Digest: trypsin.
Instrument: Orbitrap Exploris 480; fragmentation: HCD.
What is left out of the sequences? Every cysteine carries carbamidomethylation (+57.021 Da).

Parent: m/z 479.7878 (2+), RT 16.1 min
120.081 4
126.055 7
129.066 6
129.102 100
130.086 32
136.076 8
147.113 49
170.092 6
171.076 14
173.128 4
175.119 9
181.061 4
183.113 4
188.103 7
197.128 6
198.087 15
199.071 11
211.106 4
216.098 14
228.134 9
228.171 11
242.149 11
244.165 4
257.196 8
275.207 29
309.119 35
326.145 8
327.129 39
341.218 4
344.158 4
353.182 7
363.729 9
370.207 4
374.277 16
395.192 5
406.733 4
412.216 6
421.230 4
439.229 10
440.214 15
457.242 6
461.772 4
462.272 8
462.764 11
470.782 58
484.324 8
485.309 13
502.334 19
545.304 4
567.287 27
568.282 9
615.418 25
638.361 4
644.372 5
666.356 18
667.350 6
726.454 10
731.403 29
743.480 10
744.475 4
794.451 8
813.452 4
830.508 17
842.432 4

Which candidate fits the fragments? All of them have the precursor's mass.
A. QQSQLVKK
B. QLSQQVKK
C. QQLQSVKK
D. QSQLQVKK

D

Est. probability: 0.99
Annotation: 129.102 (y1-H2O), 470.782 (precursor-H2O++), 147.113 (y1), 327.129 (b3-NH3), 130.086 (y1-NH3), 275.207 (y2), 567.287 (b5-H2O), 615.418 (y5), 502.334 (y4), 666.356 (b6-H2O), 830.508 (y7), 374.277 (y3), 440.214 (b4-NH3), 198.087 (b2-H2O), 216.098 (b2), 485.309 (y4-NH3), 228.171 (VK internal), 242.149 (QL internal), 199.071 (b2-NH3), 726.454 (y6-NH3), 439.229 (b4-H2O), 743.480 (y6), 363.729 (y6-NH3++), 228.134 (QV internal), 257.196 (y2-H2O), 484.324 (y4-H2O), 794.451 (b7-H2O), 326.145 (b3-H2O), 188.103 (a2), 457.242 (b4), 344.158 (b3), 406.733 (b7++), 341.218 (LQV internal), 370.207 (QLQ internal)